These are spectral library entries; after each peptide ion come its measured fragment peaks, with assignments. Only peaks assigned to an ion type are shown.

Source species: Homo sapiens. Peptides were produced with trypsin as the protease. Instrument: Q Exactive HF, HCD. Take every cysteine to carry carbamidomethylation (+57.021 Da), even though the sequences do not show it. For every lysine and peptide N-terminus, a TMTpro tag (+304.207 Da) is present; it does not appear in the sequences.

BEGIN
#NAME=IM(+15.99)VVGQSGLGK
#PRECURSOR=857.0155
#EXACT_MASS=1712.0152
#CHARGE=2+
305.215,36 [tag ion] 390.304,49 [a1] 418.299,69 [b1] 451.320,29 [y1] 501.336,23 [b2-CH4SO] 508.342,42 [y2]
565.333,25 [b2] 600.405,27 [b3-CH4SO] 621.427,11 [y3] 636.409,9 [a3] 664.403,24 [b3] 678.448,27 [y4]
699.473,29 [b4-CH4SO] 735.480,4 [a4] 756.496,8 [b5-CH4SO] 763.472,21 [b4] 765.480,35 [y5] 820.494,5 [b5]
825.017,100 [prec-CH4SO++] 848.012,3 [prec-H2O++] 875.527,2 [y6-H2O] 876.512,5 [y6-NH3] 884.554,12 [b6-CH4SO] 893.539,7 [y6]
932.552,2 [y7-H2O] 933.537,3 [y7-NH3] 948.553,8 [b6] 950.561,54 [y7] 971.589,6 [b7-CH4SO] 1028.608,6 [b8-CH4SO]
1035.581,4 [b7] 1049.630,26 [y8] 1092.611,3 [b8] 1141.694,9 [b9-CH4SO] 1148.698,9 [y9] 1198.713,4 [b10-CH4SO]
1205.694,5 [b9] 1231.735,23 [y10-CH4SO] 1295.734,6 [y10]
END
Match probability: 0.99